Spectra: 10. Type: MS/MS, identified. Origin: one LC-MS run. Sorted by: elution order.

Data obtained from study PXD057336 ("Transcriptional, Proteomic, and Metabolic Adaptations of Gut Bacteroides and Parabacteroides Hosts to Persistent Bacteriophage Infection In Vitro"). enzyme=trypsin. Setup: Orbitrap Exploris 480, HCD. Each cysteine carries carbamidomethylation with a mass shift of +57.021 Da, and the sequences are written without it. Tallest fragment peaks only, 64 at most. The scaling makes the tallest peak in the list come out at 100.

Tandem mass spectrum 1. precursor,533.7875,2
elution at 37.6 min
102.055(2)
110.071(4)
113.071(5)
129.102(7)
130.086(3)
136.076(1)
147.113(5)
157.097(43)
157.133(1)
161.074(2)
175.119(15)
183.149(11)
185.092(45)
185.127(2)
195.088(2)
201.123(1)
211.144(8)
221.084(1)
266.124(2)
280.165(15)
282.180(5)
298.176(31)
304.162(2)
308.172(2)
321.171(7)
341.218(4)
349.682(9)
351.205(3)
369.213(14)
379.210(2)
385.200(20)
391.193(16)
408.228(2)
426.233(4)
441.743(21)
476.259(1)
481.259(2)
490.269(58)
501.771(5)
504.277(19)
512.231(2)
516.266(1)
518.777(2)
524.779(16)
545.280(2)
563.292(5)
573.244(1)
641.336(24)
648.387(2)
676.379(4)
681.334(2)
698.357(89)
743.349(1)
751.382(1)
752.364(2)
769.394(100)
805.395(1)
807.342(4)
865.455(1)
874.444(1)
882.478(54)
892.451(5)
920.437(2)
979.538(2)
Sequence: SPLAGHISER (prob. 99%)
Elemental formula: C45H75N15O15 | Calculated mass: 1065.5567 Da | Error: +3.5 ppm | Bond coverage: 9 of 9 | Observed mass: 1065.560 Da
Fragment annotation: 175.119: y1, 304.162: y2, 391.193: y3, 504.277: y4, 641.336: y5, 321.171: y5++, 698.357: y6, 349.682: y6++, 769.394: y7, 385.200: y7++, 882.478: y8, 441.743: y8++, 979.538: y9, 490.269: y9++, 185.092: b2, 298.176: b3, 369.213: b4, 426.233: b5, 563.292: b6, 676.379: b7, 892.451: b9, 681.334: y6-NH3, 751.382: y7-H2O, 752.364: y7-NH3, 865.455: y8-NH3, 481.259: y9-H2O++, 280.165: b3-H2O, 351.205: b4-H2O, 408.228: b5-H2O, 545.280: b6-H2O, 874.444: b9-H2O, 157.097: a2, 341.218: a4, 524.779: p-H2O++, 157.133: internal-LA-CO, 183.149: internal-PL-CO, 185.127: internal-LA, 195.088: internal-GH, 201.123: internal-IS, 211.144: internal-PL, 266.124: internal-AGH, 282.180: internal-PLA, 308.172: internal-GHI, 379.210: internal-LAGH, 476.259: internal-PLAGH, 102.055: E immonium, 110.071: H immonium

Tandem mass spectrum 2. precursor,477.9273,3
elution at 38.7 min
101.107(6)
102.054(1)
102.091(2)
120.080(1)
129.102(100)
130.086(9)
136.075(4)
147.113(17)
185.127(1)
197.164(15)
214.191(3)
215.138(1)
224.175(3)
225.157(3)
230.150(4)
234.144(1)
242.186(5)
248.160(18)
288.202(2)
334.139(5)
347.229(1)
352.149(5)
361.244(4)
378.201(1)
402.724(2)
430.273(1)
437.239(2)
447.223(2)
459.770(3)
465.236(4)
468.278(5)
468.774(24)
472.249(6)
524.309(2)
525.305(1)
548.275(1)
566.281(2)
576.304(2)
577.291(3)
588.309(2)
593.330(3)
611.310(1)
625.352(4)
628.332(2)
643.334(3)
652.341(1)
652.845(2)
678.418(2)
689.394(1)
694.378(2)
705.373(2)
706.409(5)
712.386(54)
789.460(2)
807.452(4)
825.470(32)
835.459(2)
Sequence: KQLEEVKDDLSK (prob. 90%)
Elemental formula: C61H106N16O23 | Calculated mass: 1430.7617 Da | Error: -1.1 ppm | Bond coverage: 8 of 11 | Observed mass: 1430.760 Da
Fragment annotation: 147.113: y1, 234.144: y2, 347.229: y3, 577.291: y5, 705.373: y6, 402.724: y7++, 588.309: y10++, 652.341: y11++, 628.332: b5, 643.334: b11++, 129.102: y1-H2O, 130.086: y1-NH3, 120.080: b2-H2O++, 611.310: b5-NH3, 101.107: a1, 472.249: p-NH3+++, 102.054: E immonium, 652.845: y11++ isotope
Likely interfering peptide: KISTYITK, 2+, precursor 477.29. Ions: 242.186: b2, 248.160: y2, 361.244: y3, 524.309: y4, 593.330: b5, 625.352: y5, 706.409: b6, 712.386: y6, 825.470: y7

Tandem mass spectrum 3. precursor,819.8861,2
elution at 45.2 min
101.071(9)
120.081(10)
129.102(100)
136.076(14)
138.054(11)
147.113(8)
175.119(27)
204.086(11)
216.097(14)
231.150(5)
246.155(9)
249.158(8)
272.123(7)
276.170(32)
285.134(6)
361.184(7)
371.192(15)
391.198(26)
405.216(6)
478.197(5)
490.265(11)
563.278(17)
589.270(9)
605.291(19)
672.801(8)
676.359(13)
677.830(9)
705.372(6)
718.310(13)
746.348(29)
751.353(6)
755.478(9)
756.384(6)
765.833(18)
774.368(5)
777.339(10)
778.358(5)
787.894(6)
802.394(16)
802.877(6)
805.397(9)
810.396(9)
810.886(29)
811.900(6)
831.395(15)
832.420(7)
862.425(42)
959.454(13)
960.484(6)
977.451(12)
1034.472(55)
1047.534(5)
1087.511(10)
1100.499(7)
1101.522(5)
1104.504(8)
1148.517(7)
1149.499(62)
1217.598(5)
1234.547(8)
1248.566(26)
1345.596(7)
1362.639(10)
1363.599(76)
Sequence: LYQM[Oxidation]QQLENNDAR (prob. 90%)
Elemental formula: C67H107N21O25S | Calculated mass: 1637.7468 Da | Error: +6.6 ppm | Bond coverage: 9 of 12 | Observed mass: 1637.758 Da
Fragment annotation: 175.119: y1, 246.155: y2, 361.184: y3, 589.270: y5, 718.310: y6, 831.395: y7, 959.454: y8, 1087.511: y9, 1234.547: y10, 405.216: b3, 672.801: y11-H2O++, 249.158: a2, 101.071: Q immonium, 136.076: Y immonium
Likely interfering peptide: FKDVNGDGEITTADR, 2+, precursor 819.39. Ions: 276.170: b2, 391.198: b3, 490.265: b4, 563.278: y5, 676.359: y6, 862.425: y8, 977.451: y9, 1034.472: y10, 1148.517: y11

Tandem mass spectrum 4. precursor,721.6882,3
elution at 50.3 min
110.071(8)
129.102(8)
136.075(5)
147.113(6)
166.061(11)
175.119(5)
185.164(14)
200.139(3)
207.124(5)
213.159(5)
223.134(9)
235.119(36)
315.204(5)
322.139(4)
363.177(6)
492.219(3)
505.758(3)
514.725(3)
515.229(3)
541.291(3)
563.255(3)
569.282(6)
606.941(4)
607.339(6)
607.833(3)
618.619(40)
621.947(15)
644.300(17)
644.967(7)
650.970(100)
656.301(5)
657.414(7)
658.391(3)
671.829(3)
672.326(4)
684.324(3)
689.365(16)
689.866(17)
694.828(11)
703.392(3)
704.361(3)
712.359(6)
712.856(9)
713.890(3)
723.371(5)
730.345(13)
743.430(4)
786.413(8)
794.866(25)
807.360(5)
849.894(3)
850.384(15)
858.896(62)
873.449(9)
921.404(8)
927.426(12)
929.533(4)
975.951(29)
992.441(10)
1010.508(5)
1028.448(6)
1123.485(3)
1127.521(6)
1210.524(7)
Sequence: LVPHQEAPTNICWGDRNR (prob. 90%)
Elemental formula: C92H143N31O28S | Calculated mass: 2162.0440 Da | Error: -0.5 ppm | Bond coverage: 8 of 17 | Observed mass: 2162.043 Da
Fragment annotation: 175.119: y1, 223.134: y3++, 694.828: y11++, 730.345: y12++, 794.866: y13++, 858.896: y14++, 927.426: y15++, 618.619: y15+++, 975.951: y16++, 650.970: y16+++, 213.159: b2, 849.894: y14-H2O++, 850.384: y14-NH3++, 671.829: b12-H2O++, 672.326: b12-NH3++, 185.164: a2, 363.177: internal-PHQ, 492.219: internal-PHQE, 563.255: internal-PHQEA, 110.071: H immonium

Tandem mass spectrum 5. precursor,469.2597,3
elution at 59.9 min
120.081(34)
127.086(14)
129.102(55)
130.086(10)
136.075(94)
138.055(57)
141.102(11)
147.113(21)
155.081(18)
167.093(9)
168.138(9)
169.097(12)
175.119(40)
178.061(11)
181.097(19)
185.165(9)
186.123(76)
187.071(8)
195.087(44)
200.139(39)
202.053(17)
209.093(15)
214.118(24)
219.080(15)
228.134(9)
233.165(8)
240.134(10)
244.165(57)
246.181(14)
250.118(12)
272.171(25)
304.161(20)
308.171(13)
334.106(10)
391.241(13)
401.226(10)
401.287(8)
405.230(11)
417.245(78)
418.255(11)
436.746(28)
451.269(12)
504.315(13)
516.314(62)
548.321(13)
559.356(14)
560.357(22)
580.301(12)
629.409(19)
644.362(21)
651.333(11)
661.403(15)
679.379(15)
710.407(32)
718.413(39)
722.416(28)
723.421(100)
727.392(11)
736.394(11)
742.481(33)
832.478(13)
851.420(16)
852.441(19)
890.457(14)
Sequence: DAKIDAIYVELR (prob. 90%)
Elemental formula: C63H104N16O20 | Calculated mass: 1404.7613 Da | Error: -2.8 ppm | Bond coverage: 5 of 11 | Observed mass: 1404.757 Da
Fragment annotation: 175.119: y1, 417.245: y3, 516.314: y4, 679.379: y5, 187.071: b2, 727.392: b7, 890.457: b8, 136.075: Y immonium

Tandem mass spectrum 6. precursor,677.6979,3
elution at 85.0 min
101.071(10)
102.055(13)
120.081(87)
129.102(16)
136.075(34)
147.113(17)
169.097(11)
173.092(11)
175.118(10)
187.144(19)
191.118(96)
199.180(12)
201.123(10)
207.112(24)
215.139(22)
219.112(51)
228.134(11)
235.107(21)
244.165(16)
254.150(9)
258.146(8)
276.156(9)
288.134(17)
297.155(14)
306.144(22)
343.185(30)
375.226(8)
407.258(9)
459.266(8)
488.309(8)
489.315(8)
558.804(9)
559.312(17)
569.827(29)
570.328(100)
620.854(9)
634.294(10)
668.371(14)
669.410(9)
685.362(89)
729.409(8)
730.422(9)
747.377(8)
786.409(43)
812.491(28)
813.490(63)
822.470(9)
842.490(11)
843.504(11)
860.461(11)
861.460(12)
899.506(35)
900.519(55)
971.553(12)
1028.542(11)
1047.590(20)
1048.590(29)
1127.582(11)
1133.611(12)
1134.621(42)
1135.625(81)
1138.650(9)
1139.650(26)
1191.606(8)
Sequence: ATVGPTVTLYEITPEQGVR (prob. 90%)
Elemental formula: C90H147N23O30 | Calculated mass: 2030.0684 Da | Error: +1.7 ppm | Bond coverage: 7 of 18 | Observed mass: 2030.072 Da
Fragment annotation: 175.118: y1, 459.266: y4, 685.362: y6, 343.185: y6++, 786.409: y7, 1028.542: y9, 1191.606: y10, 173.092: b2, 254.150: b3-H2O, 822.470: b9-H2O, 244.165: a3, 258.146: internal-TVG, 101.071: Q immonium, 102.055: E immonium, 136.075: Y immonium
Likely interfering peptide: AFSFSPQVLVEK, 2+, precursor 676.37. Ions: 147.113: y1, 219.112: b2, 276.156: y2, 306.144: b3, 375.226: y3, 488.309: y4, 812.491: y7

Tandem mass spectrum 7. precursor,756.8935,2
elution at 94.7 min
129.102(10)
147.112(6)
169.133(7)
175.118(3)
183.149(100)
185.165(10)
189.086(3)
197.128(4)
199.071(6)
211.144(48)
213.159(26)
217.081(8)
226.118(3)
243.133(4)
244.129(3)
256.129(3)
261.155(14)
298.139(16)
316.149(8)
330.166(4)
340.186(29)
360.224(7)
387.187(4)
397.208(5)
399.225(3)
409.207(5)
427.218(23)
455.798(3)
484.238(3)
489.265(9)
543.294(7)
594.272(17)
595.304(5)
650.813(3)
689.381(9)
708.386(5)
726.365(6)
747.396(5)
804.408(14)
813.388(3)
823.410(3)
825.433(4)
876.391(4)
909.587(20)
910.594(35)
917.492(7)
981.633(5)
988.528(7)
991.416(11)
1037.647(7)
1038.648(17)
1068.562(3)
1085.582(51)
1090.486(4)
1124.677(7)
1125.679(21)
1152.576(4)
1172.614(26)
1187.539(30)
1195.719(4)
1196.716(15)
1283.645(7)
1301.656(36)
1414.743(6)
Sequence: VLIPVDFSNYSMK (prob. 90%)
Elemental formula: C70H109N15O20S | Calculated mass: 1511.7694 Da | Error: +2.0 ppm | Bond coverage: 6 of 12 | Observed mass: 1511.772 Da
Fragment annotation: 147.112: y1, 876.391: y7, 991.416: y8, 1090.486: y9, 1187.539: y10, 594.272: y10++, 650.813: y11++, 213.159: b2, 129.102: y1-H2O, 185.165: a2
Likely interfering peptide: DTVASGAPINAILLR, 2+, precursor 755.93. Ions: 175.118: y1, 217.081: b2, 316.149: b3, 387.187: b4, 909.587: y8, 1037.647: y10, 1124.677: y11, 1195.719: y12

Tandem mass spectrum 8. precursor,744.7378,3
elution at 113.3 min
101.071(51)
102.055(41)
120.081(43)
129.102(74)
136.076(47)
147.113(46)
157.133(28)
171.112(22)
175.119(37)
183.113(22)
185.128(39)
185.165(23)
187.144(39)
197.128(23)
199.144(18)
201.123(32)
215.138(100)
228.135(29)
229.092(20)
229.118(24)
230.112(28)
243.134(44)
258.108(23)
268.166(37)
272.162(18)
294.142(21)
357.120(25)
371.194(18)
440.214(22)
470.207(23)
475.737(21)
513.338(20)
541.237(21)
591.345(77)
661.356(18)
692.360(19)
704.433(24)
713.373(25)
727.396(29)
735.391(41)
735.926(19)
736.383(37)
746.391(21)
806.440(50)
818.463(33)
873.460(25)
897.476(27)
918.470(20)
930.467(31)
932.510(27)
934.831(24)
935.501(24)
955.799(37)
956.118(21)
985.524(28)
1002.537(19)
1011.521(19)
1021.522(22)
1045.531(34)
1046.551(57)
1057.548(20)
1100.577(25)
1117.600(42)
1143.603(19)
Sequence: IATLFDLNNLANNNITTLTR (prob. 99%)
Elemental formula: C97H162N28O32 | Calculated mass: 2231.1910 Da | Error: +0.3 ppm | Bond coverage: 10 of 19 | Observed mass: 2231.192 Da
Fragment annotation: 175.119: y1, 591.345: y5, 704.433: y6, 818.463: y7, 932.510: y8, 1046.551: y9, 1117.600: y10, 185.128: b2, 661.356: b6, 1002.537: b9, 1100.577: y10-NH3, 268.166: b3-H2O, 157.133: a2, 120.081: F immonium

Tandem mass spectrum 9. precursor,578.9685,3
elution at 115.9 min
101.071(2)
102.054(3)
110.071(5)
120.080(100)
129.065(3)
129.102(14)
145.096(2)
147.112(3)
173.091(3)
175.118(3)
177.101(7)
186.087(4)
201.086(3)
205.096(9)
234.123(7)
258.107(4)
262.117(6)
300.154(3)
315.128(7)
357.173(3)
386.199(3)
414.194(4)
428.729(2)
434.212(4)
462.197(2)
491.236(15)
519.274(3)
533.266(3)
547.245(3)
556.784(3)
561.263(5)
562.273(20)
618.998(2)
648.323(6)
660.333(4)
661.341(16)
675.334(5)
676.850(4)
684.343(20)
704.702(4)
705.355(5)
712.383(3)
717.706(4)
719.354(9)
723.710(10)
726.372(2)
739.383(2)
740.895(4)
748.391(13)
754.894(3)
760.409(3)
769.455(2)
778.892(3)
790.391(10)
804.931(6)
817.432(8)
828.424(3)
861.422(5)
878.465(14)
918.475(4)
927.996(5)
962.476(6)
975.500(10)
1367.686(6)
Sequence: NFVDALITAAAESEGVK (prob. 99%)
Elemental formula: C76H123N19O27 | Calculated mass: 1733.8836 Da | Error: +0.1 ppm | Bond coverage: 10 of 16 | Observed mass: 1733.884 Da
Fragment annotation: 147.112: y1, 519.274: y5, 648.323: y6, 719.354: y7, 790.391: y8, 861.422: y9, 962.476: y10, 262.117: b2, 547.245: b5, 660.333: b6, 129.102: y1-H2O, 234.123: a2, 300.154: internal-DAL, 102.054: E immonium, 120.080: F immonium
Likely interfering peptide: FGGAEVFIKPASHGTGVVAGGAMR, 4+, precursor 579.80. Ions: 175.118: y1, 205.096: b2, 434.212: y4, 462.197: b5, 491.236: y5, 561.263: b6, 562.273: y6, 661.341: y7, 760.409: y8, 817.432: y9, 918.475: y10, 975.500: y11, 1367.686: y15

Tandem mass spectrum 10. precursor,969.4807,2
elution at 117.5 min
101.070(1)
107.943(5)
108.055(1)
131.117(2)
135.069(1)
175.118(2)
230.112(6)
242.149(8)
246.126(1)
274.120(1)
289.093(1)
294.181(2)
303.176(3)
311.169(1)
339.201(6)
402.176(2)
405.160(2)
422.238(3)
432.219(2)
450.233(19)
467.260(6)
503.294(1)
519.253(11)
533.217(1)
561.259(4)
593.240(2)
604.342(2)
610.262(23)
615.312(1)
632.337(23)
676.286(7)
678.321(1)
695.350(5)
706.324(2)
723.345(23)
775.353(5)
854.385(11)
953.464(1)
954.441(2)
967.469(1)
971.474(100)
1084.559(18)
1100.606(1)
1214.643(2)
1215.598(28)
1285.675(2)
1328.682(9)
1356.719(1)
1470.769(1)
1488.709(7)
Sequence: [Gln->pyro-Glu]-QPLQCIMIPVVDEEQR (prob. 99%)
Elemental formula: C83H136N22O27S2 | Calculated mass: 1936.9387 Da | Error: +4.2 ppm | Bond coverage: 11 of 15 | Species: Bacteroides intestinalis | Observed mass: 1936.947 Da
Fragment annotation: 175.118: y1, 303.176: y2, 432.219: y3, 561.259: y4, 676.286: y5, 775.353: y6, 971.474: y8, 1084.559: y9, 1215.598: y10, 1328.682: y11, 1488.709: y12, 450.233: b4, 610.262: b5, 723.345: b6, 854.385: b7, 967.469: b8, 953.464: y8-H2O, 954.441: y8-NH3, 593.240: b5-NH3, 706.324: b6-NH3, 294.181: a3, 422.238: a4, 695.350: a6, 242.149: internal-LQ, 246.126: internal-CI-CO, 274.120: internal-CI, 289.093: internal-QC, 339.201: internal-PLQ, 402.176: internal-LQC, 405.160: internal-CIM, 533.217: internal-QCIM, 101.070: Q immonium